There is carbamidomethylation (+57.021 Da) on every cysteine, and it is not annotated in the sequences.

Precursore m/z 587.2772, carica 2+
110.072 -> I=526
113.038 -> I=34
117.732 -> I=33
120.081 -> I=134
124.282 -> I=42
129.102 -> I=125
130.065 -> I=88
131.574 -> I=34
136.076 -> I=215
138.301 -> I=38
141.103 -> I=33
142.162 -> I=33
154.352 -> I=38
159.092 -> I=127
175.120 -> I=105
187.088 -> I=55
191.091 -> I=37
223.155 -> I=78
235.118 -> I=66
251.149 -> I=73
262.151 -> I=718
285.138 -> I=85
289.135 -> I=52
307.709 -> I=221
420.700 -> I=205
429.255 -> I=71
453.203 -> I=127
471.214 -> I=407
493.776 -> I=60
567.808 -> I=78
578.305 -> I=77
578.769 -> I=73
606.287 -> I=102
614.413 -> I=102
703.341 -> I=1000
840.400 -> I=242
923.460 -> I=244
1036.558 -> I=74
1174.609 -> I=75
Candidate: WFHPQTDSR (confidence 99%)
Mods: none; Chemical formula: C53H72N16O15; Precursor error: +3.0 ppm; Source protein: Oxysterol-binding protein-related protein 5 (OSBPL5, Q9H0X9); Position in protein: 460-468; Residues the ladder does not order: W1-F2, Q5-D7
Peak identities: y6+ 703.341; y2+ 262.151; imm H 110.072; b3+ 471.214; y7+ 840.400; y7++ 420.700; imm F 120.081; b3-H2O+ 453.203; imm W 159.092; y1+ 175.120; y5+ 606.287; internal FH 285.138; precursor-NH3++ 578.769; internal HP 235.118

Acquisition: Derived from Homo sapiens. Fragmentation by HCD.